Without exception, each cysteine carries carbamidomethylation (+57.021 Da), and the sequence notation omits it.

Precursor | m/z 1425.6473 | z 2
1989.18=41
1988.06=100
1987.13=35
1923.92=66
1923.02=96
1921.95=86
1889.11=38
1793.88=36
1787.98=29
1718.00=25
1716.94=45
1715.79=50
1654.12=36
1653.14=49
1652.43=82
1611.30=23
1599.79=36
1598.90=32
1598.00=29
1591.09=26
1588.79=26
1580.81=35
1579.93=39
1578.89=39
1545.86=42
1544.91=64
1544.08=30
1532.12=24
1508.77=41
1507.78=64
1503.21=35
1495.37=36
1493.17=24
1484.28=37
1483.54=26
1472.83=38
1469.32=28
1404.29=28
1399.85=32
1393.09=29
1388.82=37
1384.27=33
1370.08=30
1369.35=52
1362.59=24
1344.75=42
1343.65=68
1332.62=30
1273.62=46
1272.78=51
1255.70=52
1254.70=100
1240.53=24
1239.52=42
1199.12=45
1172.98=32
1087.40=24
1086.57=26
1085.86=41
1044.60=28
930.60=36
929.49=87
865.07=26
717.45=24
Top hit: ALFSSEEAQTAHASNTFEPDEDLAAAK
Assignment confidence: 90%
Alternative assignments: n/a
PTMs: none | Matched intensity: 40% | Backbone bonds with an ion: 6 of 26 | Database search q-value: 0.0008 | Precursor neutral mass: 2849.280 Da | Order taken from the database: A1-A11, S14-N15, T16-E18, P19-D20, E21-K27
Peaks accounted for:
1989.18=41 [unassigned]
1988.06=100 [unassigned]
1987.13=35 [unassigned]
1923.92=66 [unassigned]
1923.02=96 [b18 M+1]
1921.95=86 [b18]
1889.11=38 [unassigned]
1793.88=36 [unassigned]
1787.98=29 [unassigned]
1718.00=25 [unassigned]
1716.94=45 [y16 M+1]
1715.79=50 [y16]
1654.12=36 [unassigned]
1653.14=49 [unassigned]
1652.43=82 [unassigned]
1611.30=23 [unassigned]
1599.79=36 [unassigned]
1598.90=32 [unassigned]
1598.00=29 [unassigned]
1591.09=26 [unassigned]
1588.79=26 [unassigned]
1580.81=35 [unassigned]
1579.93=39 [y15 M+1]
1578.89=39 [y15]
1545.86=42 [b15 M+1]
1544.91=64 [b15]
1544.08=30 [unassigned]
1532.12=24 [unassigned]
1508.77=41 [y14 M+1]
1507.78=64 [y14]
1503.21=35 [unassigned]
1495.37=36 [unassigned]
1493.17=24 [unassigned]
1484.28=37 [unassigned]
1483.54=26 [unassigned]
1472.83=38 [unassigned]
1469.32=28 [unassigned]
1404.29=28 [unassigned]
1399.85=32 [unassigned]
1393.09=29 [unassigned]
1388.82=37 [unassigned]
1384.27=33 [unassigned]
1370.08=30 [unassigned]
1369.35=52 [unassigned]
1362.59=24 [unassigned]
1344.75=42 [b13 M+1]
1343.65=68 [b13]
1332.62=30 [unassigned]
1273.62=46 [b12 M+1]
1272.78=51 [b12]
1255.70=52 [b12-H2O M+1]
1254.70=100 [b12-H2O]
1240.53=24 [unassigned]
1239.52=42 [unassigned]
1199.12=45 [unassigned]
1172.98=32 [unassigned]
1087.40=24 [unassigned]
1086.57=26 [unassigned]
1085.86=41 [unassigned]
1044.60=28 [unassigned]
930.60=36 [y9 M+1]
929.49=87 [y9]
865.07=26 [unassigned]
717.45=24 [y7]

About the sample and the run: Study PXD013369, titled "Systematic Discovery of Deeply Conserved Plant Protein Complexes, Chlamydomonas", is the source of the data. The sample material stems from Chlamydomonas reinhardtii. Sample conditions: run type: fraction series; strain: UTEX 2337 (cell wall-less); material: whole cells; extract: nuclear extract (CelLytic PN kit); method: size exclusion fractionation (BioSep-SEC-s4000), Orbitrap Fusion; fraction: 34. Digestion enzyme: trypsin. Fragment m/z values are accurate only to about 0.5.